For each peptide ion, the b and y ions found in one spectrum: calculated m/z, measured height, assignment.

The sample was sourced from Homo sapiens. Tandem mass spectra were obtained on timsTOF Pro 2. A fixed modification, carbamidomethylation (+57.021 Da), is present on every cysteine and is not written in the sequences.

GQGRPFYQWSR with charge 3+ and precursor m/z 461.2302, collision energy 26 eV
262.151 69 y2
370.180 96 y5++
399.210 13 b4
448.230 88 y3
492.240 33 y7++
496.263 54 b5
570.291 33 y8++
576.289 100 y4
598.802 92 y9++
643.331 46 b6
739.352 38 y5
806.394 13 b7
934.453 55 b8
983.473 31 y7

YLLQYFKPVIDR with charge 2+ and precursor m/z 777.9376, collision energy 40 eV
277.155 66 b2
290.146 22 y2
390.239 33 b3
518.297 66 b4
599.351 100 y5
681.361 82 b5
727.446 64 y6
828.429 13 b6
874.515 59 y7
1037.578 75 y8
1053.577 24 b8
1152.645 12 b9
1165.636 22 y9
1278.720 68 y10
1391.805 37 y11

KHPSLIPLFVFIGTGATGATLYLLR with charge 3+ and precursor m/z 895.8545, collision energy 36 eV
288.203 32 y2
401.287 27 y3
443.779 41 b8++
517.313 55 b9++
539.816 33 y10++
564.350 56 y4
566.847 100 b10++
568.327 27 y11++
618.851 50 y12++
640.382 90 b11++
647.362 85 y13++
676.414 73 b6
677.434 78 y5
696.924 61 b12++
703.904 85 y14++
725.434 35 b13++
773.467 36 b7
775.958 64 b14++
777.438 55 y15++
778.482 42 y6
804.469 34 b15++
839.988 91 b16++
849.519 42 y7
886.551 45 b8
890.511 72 b17++
906.541 91 y8
919.022 24 b18++
954.541 41 b19++
1005.065 56 b20++
1005.575 49 y19++
1007.588 12 y9
1033.619 49 b9
1061.607 27 b21++
1062.117 14 y20++
1078.625 25 y10
1132.688 52 b10
1135.647 75 y11
1143.138 27 b22++
1199.680 31 b23++
1210.701 25 y23++
1236.695 81 y12
1279.756 14 b11
1293.716 45 y13
1406.800 11 y14
1550.909 77 b14
1553.869 12 y15

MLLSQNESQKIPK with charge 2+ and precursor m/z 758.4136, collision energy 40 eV
244.166 72 y2
245.132 48 b2
357.250 21 y3
358.216 15 b3
445.248 15 b4
700.435 51 y6
829.478 100 y7
943.521 15 y8
1031.483 54 b9
1158.611 16 y10
1159.578 19 b10
1271.695 31 y11
1272.662 88 b11

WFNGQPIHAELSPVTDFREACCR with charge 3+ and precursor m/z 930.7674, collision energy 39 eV
334.155 43 b2
448.198 48 b3
499.718 100 y7++
505.219 30 b4
526.259 79 b9++
566.217 14 y4
607.756 62 y9++
633.278 29 b5
705.816 31 y11++
730.331 31 b6
749.332 71 y12++
805.874 30 y13++
843.415 32 b7
870.396 30 y14++
905.914 13 y15++
974.444 71 y16++
980.474 34 b8
998.430 43 y7
1030.986 42 y17++
1051.511 45 b9
1079.512 79 y18++
1143.541 27 y19++
1148.561 51 b20++
1172.052 16 y20++
1180.553 27 b10
1229.073 32 y21++
1293.637 49 b11
1308.592 68 b22++